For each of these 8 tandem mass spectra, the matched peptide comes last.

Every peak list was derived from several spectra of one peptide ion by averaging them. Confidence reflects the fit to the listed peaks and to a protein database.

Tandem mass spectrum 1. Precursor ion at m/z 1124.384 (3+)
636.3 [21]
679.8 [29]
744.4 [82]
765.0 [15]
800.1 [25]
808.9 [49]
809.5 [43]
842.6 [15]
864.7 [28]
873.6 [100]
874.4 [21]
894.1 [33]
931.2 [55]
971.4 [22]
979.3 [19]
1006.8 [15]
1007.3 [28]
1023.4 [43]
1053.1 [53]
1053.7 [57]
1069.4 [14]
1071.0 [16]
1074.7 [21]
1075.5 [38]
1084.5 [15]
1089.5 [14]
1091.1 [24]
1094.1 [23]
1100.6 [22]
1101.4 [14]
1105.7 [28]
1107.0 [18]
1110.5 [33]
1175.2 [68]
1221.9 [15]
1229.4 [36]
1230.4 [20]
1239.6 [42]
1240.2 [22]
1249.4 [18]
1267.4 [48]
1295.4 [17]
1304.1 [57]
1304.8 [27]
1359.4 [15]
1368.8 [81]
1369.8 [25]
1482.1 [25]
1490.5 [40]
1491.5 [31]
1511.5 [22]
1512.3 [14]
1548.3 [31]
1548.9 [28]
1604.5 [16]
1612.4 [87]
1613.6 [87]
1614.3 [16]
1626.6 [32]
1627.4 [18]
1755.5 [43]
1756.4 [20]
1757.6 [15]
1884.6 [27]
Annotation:
b14^2+	873.6
b26^2+	1612.4
b12^2+	744.4
b22^2+	1368.8
b19^2+	1175.2
b21^2+	1304.1
b15^2+	931.2
b17^2+	1053.1
b13^2+	808.9
y10	1267.4
y8	1023.4
y14	1755.5
b20^2+	1239.6
b24^2+	1490.5
b10	1229.4
y7	894.1
b18^2+	1110.5
y13	1626.6
b25^2+	1548.3
b11^2+	679.8
y15	1884.6
b9	1100.6
b8	971.4
y12	1511.5
y5	636.3
b10 13C	1230.4
y14 13C	1756.4
b16-H2O^2+	979.3
y10-H2O	1249.4
y13 13C	1627.4
y6	765.0
b9 13C	1101.4
y12 13C	1512.3
Match: KNEPEDEEEEEEEEDDEDEEEEDEDEE
Confidence in the match: high
Not ruled out: none
Monoisotopic mass: 3370.1296 Da; Intensity explained: 62%; Order not shown by the fragments: K1-E8, D16-E17, D23-E24

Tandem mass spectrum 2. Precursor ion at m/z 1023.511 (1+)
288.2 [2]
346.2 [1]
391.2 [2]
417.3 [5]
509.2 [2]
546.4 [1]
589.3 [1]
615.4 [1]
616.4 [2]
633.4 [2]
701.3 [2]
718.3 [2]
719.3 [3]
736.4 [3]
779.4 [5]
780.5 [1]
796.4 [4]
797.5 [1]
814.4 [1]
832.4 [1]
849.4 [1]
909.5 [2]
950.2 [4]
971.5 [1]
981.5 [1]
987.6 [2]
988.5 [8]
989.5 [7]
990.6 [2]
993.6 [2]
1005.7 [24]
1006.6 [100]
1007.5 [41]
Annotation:
prec-NH3	1006.6
prec-H2O	1005.7
y6	796.4
y7	909.5
y5	633.4
y6 13C	797.5
Match: NIYSEELR
Confidence in the match: high
Not ruled out: none
Monoisotopic mass: 1022.5033 Da; Intensity explained: 56%; Order not shown by the fragments: S4-R8

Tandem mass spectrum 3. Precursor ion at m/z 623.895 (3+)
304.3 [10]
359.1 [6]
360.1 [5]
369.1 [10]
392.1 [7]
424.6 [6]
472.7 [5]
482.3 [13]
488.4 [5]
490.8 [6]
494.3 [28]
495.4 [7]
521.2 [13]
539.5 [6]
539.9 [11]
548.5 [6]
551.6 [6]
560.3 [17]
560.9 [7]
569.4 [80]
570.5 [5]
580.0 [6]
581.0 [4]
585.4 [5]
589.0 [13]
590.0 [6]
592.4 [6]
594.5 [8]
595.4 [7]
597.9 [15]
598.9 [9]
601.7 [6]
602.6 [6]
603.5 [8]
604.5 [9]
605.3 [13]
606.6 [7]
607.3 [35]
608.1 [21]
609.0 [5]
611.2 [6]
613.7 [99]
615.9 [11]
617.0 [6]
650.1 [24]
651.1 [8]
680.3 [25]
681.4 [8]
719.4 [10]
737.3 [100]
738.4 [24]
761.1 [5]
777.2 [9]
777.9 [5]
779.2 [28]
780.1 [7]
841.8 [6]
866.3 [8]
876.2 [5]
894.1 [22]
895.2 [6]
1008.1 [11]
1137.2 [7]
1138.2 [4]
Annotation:
b9^2+	569.4
b6	779.2
b5	650.1
b7	894.1
b9-H2O^2+	560.3
b10^2+	597.9
b4	521.2
b8	1008.1
y2	304.3
b5 13C	651.1
b6 13C	780.1
b9	1137.2
b3	392.1
b7 13C	895.2
b6-H2O	761.1
b7-H2O	876.2
b9 13C	1138.2
Match: M(ox)DEEEEDNEGGEWER
Confidence in the match: fairly high
Not ruled out: none
Monoisotopic mass: 1868.6643 Da; Intensity explained: 30%; Order not shown by the fragments: M1-E3, G11-W13, E14-R15

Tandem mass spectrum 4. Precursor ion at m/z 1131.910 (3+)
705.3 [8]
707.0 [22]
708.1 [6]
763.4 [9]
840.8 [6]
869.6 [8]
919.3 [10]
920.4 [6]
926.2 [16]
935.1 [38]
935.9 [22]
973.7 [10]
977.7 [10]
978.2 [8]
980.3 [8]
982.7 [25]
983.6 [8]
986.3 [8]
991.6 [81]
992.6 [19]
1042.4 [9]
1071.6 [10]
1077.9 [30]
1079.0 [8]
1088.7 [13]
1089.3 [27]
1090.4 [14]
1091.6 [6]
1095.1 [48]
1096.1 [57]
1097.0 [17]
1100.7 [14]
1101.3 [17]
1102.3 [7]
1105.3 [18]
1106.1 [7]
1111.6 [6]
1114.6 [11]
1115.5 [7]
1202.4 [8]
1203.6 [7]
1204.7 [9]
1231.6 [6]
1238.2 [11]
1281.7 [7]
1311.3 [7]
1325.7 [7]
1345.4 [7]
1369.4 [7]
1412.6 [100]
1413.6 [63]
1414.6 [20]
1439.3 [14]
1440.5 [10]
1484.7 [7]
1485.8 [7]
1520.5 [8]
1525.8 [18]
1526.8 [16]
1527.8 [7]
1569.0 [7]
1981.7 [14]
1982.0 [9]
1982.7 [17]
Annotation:
y12	1412.6
b19^2+	991.6
y12 13C	1413.6
b21^2+	1096.1
b18^2+	935.1
y9	1089.3
y12^2+	707.0
y13	1525.8
b10	1101.3
y13 13C	1526.8
b19	1981.7
y9 13C	1090.4
b24^2+	1238.2
y18^2+	977.7
y7	919.3
y13^2+	763.4
y22^2+	1204.7
y19^2+	1042.4
b9	986.3
y10	1202.4
y5	705.3
y28^2+	1520.5
b26^2+	1345.4
y10 13C	1203.6
y27^2+	1484.7
b12	1311.3
y24^2+	1325.7
b10 13C	1102.3
y25^2+	1369.4
b16-H2O^2+	840.8
y7 13C	920.4
Match: LQIAAC(cam)SNQDPLQGTTGLIPLLGIDVWEHAY
Confidence in the match: fairly high
Not ruled out: none
Monoisotopic mass: 3392.7075 Da; Intensity explained: 59%; Order not shown by the fragments: L1-I3, A5-C6, N8-Q9, P11-L12, G14-L18, P20-L21, G23-I24, D25-V26, W27-Y31

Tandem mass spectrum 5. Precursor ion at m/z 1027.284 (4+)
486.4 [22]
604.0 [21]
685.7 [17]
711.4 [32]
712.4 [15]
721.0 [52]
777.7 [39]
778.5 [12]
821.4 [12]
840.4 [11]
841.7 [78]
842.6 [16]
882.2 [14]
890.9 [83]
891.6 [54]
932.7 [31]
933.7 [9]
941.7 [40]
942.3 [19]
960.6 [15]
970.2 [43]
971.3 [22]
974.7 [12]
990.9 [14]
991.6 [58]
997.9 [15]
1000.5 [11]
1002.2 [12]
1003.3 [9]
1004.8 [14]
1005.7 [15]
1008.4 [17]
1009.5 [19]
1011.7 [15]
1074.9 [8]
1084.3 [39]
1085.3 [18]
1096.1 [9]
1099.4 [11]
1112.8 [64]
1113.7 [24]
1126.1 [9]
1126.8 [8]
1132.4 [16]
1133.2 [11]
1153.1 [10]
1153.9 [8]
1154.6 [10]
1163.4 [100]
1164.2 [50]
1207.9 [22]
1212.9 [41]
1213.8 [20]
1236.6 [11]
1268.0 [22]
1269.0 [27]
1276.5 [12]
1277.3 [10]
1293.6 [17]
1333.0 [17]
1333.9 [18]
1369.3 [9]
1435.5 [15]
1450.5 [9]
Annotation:
b16^2+	890.9
y21^2+	1212.9
b34^3+	1268.0
b30^3+	1126.8
b20^2+	1074.9
Match: HLEGMSDQAIMELNLPTGIPIVYELNQELKPTKPMR
Confidence in the match: fairly high
Not ruled out: none
Monoisotopic mass: 4105.1050 Da; Intensity explained: 11%; Order not shown by the fragments: H1-L15, T17-P20, I21-K30, P31-P34, M35-R36

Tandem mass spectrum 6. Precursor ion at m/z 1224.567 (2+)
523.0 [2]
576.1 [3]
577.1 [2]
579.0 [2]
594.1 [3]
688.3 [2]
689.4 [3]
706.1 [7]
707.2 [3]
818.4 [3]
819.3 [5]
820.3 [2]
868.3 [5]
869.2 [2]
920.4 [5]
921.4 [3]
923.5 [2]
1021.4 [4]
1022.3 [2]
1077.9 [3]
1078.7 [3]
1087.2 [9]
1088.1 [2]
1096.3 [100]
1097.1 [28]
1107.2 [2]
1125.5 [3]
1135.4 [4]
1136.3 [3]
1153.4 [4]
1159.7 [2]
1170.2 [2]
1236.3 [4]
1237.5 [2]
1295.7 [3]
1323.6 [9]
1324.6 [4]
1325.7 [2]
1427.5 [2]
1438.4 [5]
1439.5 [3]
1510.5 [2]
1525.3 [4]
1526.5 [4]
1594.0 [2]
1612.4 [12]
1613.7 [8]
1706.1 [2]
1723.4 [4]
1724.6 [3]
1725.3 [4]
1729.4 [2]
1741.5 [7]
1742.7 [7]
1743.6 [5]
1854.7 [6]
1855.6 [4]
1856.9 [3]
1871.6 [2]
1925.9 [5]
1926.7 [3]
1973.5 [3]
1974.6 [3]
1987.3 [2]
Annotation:
y21^2+	1096.3
y15	1612.4
y21-H2O^2+	1087.2
y12	1323.6
y16	1741.5
y6	706.1
y13	1438.4
y7	819.3
y8	920.4
y18	1925.9
y9	1021.4
y10	1135.4
y12 13C	1324.6
y11	1236.3
y13 13C	1439.5
b12	1125.5
y8 13C	921.4
b8-H2O	689.4
y10 13C	1136.3
b9-H2O	818.4
b7	594.1
b7-H2O	576.1
y7 13C	820.3
b10	923.5
b15	1427.5
y9 13C	1022.3
y6-H2O	688.3
y11 13C	1237.5
b6	523.0
b16-H2O	1510.5
b19	1871.6
Match: GSLPPAALESSDSTNTTIEDEDAK
Confidence in the match: high
Not ruled out: none
Monoisotopic mass: 2447.1187 Da; Intensity explained: 62%; Order not shown by the fragments: G1-L3, P4-A6, D20-K24

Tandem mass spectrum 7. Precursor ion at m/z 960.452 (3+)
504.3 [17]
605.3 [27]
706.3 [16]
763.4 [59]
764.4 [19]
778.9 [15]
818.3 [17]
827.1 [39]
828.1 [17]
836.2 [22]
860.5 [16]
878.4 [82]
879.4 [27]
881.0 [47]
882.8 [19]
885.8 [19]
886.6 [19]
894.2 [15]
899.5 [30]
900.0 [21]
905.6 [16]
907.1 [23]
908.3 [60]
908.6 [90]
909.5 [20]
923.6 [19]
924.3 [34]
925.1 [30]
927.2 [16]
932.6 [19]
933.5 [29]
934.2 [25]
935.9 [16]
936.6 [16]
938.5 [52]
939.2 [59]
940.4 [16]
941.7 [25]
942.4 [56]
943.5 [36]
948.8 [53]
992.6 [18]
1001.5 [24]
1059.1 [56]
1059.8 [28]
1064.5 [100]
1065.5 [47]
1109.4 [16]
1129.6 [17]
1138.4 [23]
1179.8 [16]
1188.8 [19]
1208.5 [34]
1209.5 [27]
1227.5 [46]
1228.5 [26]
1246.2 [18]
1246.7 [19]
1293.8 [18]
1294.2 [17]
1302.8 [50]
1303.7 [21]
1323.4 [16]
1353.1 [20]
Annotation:
y9	1064.5
b16^2+	908.6
y8	878.4
y7	763.4
b18^2+	1059.1
y17^2+	942.4
b23^2+	1302.8
y9 13C	1065.5
y10	1227.5
b15^2+	827.1
b10	1208.5
b16-H2O^2+	899.5
y5	605.3
y8 13C	879.4
y10 13C	1228.5
b17^2+	1001.5
y15^2+	836.2
b24^2+	1353.1
y16^2+	885.8
y7 13C	764.4
b21^2+	1188.8
b23-H2O^2+	1293.8
b22^2+	1246.2
b17-H2O^2+	992.6
y4	504.3
y6 or b12^2+	706.3
y14^2+	778.9
Match: KLSLDEM(ox)YLVDSGGQYWDGTTDITR
Confidence in the match: high
Not ruled out: none
Monoisotopic mass: 2878.3331 Da; Intensity explained: 52%; Order not shown by the fragments: K1-Y8, S12-Q15, G19-T20

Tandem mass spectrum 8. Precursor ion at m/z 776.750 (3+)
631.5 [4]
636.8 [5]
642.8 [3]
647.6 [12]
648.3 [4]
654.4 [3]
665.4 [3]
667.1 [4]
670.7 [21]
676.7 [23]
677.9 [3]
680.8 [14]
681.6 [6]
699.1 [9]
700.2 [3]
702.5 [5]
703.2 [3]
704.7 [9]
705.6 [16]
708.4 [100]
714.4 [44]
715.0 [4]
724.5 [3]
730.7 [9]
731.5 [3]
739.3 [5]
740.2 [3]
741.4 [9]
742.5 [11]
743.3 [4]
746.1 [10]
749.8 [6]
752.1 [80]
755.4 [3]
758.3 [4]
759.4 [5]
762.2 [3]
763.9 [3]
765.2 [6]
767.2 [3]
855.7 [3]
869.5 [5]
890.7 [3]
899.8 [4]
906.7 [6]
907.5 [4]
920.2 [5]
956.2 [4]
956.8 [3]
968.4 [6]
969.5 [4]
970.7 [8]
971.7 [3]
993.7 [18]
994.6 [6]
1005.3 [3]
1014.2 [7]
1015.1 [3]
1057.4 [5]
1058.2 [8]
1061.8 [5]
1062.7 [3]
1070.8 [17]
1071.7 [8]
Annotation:
b20^3+	752.1
b19^3+	714.4
b18^3+	676.7
y18^2+	993.7
b19^2+	1070.8
y19^3+	705.6
b12^2+	680.8
b17^3+	647.6
b13^2+	730.7
y8	869.5
y6	654.4
Match: ITKFESAFLSHVVSQHQSLLG
Confidence in the match: high
Not ruled out: none
Monoisotopic mass: 2327.2274 Da; Intensity explained: 40%; Order not shown by the fragments: I1-T2, F4-V12, S14-Q15, H16-Q17

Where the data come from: This one is from Rattus norvegicus. Fragmentation technique: CID. Fragments were measured at unit resolution, so match them within 0.5 m/z.